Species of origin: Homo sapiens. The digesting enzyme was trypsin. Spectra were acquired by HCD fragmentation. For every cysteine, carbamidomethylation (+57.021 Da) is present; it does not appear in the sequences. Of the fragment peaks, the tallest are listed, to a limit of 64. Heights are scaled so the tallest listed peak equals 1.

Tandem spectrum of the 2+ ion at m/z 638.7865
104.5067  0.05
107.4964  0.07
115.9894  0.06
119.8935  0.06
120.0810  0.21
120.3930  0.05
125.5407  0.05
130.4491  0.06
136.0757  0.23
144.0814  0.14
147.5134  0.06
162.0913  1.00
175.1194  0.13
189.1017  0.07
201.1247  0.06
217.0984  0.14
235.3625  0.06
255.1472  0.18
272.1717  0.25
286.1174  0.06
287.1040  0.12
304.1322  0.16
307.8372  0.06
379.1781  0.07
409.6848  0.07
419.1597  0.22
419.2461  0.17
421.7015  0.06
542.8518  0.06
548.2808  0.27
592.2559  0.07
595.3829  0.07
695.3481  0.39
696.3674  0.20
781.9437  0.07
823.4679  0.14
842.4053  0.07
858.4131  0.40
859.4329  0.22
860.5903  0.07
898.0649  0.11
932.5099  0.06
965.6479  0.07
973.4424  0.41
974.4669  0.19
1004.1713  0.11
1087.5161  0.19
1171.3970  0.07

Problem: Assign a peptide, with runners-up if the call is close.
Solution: (+42.01)-FNDYFEFPR (firm)

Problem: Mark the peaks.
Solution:
120.0810 F immonium
136.0757 Y immonium
162.0913 a1
175.1194 y1
255.1472 y2-NH3
272.1717 y2
286.1174 b2-H2O
287.1040 b2-NH3
304.1322 b2
419.1597 b3
419.2461 y3
548.2808 y4
695.3481 y5
858.4131 y6
973.4424 y7

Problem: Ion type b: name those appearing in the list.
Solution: b2 and b3.

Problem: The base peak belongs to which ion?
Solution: The signal at m/z 162.0913 is annotated a1: the first residue (F), charge 1+, minus CO.